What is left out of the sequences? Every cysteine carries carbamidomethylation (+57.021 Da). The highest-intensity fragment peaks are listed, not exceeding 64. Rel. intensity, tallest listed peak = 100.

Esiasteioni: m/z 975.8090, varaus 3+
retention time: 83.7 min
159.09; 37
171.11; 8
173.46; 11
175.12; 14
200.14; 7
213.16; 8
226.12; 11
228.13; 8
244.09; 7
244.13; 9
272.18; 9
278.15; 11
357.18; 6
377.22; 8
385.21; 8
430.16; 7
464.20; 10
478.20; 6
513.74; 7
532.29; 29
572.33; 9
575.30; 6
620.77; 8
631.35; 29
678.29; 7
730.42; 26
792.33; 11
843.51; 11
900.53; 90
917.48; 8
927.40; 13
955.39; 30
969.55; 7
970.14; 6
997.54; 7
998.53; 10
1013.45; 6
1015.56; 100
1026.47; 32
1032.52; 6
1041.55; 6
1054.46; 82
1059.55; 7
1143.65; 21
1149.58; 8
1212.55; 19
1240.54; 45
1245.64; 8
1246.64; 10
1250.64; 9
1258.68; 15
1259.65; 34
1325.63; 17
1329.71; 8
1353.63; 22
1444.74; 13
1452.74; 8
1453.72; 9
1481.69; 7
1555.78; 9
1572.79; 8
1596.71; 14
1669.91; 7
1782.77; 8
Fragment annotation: 175.12 y1 +R, 532.29 y5, 631.35 y6 +V, 730.42 y7 +V, 843.51 y8 +L, 900.53 y9 +G, 1015.56 y10 +N[Deamidated], 1143.65 y11 +K, 572.33 y11^2+, 1258.68 y12 +D, 1329.71 y13 +A, 1444.74 y14 +D, 1572.79 y15 +Q, 678.29 b5, 792.33 b6 +N, 955.39 b7 +Y, 478.20 b7^2+, 1054.46 b8 +V, 1240.54 b9 +W, 620.77 b9^2+, 1353.63 b10 +I, 1481.69 b11 +Q, 1596.71 b12 +D, 1782.77 b14 +AD, 1013.45 b16^2+ +KN[Deamidated], 997.54 y10-H2O, 998.53 y10-NH3, 1555.78 y15-NH3, 927.40 a7, 1026.47 a8, 1212.55 a9, 1325.63 a10, 970.14 precursor-NH3^3+, 171.11 GL internal, 213.16 LV internal, 244.09 QD internal, 244.13 DK internal, 357.18 IQD internal, 385.21 N[Deamidated]GLV internal, 430.16 QDAD internal, 159.09 immonium W
Interpretation: YQDRDNYVWIQDADKN[Deamidated]GLVVGTQAR
Reliability: 99%
Explained intensity: 79% | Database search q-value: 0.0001 | Organism: Fusobacterium nucleatum | Neutral mass: 2924.405 Da

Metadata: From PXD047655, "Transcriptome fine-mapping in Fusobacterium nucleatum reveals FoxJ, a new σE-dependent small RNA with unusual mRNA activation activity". Source species: Fusobacterium nucleatum subsp. nucleatum ATCC 23726. The proteins had been digested by trypsin. Acquired on Orbitrap Fusion with HCD.